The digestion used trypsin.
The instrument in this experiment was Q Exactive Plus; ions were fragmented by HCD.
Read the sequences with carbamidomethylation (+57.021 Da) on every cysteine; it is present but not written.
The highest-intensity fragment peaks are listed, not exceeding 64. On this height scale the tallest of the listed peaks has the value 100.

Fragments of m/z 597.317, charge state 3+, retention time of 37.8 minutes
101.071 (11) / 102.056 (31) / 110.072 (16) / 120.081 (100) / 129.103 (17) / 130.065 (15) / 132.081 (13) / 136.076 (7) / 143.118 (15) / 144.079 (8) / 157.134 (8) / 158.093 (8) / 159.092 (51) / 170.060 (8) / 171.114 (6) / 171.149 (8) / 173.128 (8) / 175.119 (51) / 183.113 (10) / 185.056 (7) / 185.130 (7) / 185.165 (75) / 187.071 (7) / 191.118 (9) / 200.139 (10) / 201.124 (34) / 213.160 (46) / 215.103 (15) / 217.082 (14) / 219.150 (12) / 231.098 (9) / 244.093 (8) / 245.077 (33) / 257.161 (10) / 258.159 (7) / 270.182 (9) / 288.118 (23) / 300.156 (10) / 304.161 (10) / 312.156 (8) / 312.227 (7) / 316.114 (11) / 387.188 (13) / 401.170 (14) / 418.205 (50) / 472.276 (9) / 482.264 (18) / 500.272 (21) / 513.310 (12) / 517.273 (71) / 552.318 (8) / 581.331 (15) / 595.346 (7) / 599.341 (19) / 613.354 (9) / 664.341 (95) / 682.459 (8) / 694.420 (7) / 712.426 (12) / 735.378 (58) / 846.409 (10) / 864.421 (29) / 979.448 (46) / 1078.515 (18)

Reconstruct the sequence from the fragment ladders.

The precursor appears at m/z 597.317 with charge 3+; its neutral mass is 1788.929 Da.

y series, reading in from the C-terminus, initial value water plus a proton (19.018):
y1 175.119: +156.101 = R
y2 304.161: +129.042 = E
y3 418.205: +114.044 = N
y4 517.273: +99.068 = V
y5 664.341: +147.068 = F
y6 735.378: +71.037 = A
y7 864.421: +129.043 = E
y8 979.448: +115.027 = D
y9 1078.515: +99.067 = V
MH+ exceeds the last y ion by 711.42, corresponding to an unassigned stretch

Series: b; read from: N-terminus; start: a proton (1.007):
b2 213.160: +212.153 = a gap (could be L/I + V, in either order)
b3 312.227: +99.067 = V
b 599.341: +287.114 = a gap (could be T + W, in either order)
b 712.426: +113.085 = L/I

The steps fix [gap 212.153]V[gap 287.114]LVDEAFVNER, where a mass stands for residues that they leave open. Any L could be I.

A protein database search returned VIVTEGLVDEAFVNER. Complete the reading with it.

212.153: VI, 212.152 by calculation
287.114: TEG, 287.112 by calculation
Total: 1788.926 Da calculated, 1788.929 Da from the precursor.

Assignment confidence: confident, 99%
Fragment matches: 120.081 is F immonium; 664.341 is y5+; 185.165 is a2+; 517.273 is y4+; 735.378 is y6+; 175.119 is y1+; 418.205 is y3+; 213.160 is b2+; 979.448 is y8+; 201.124 is int VT; 245.077 is int DE; 102.056 is E immonium; 864.421 is y7+; 288.118 is int TEG; 599.341 is b6+; 1078.515 is y9+; 581.331 is b6-H2O+; 215.103 is int VD; 143.118 is int GL-CO; 217.082 is int DE-CO; 387.188 is int VTEG; 712.426 is b7+; 316.114 is int DEA; 304.161 is y2+; 183.113 is int VT-H2O; 300.156 is int EGL; 846.409 is y7-H2O+; 231.098 is int TE; 270.182 is int GLV; 173.128 is int VT-CO; 244.093 is int NE; 158.093 is y1-NH3+; 694.420 is b7-H2O+; 187.071 is int EG; 312.227 is b3+; 171.114 is int GL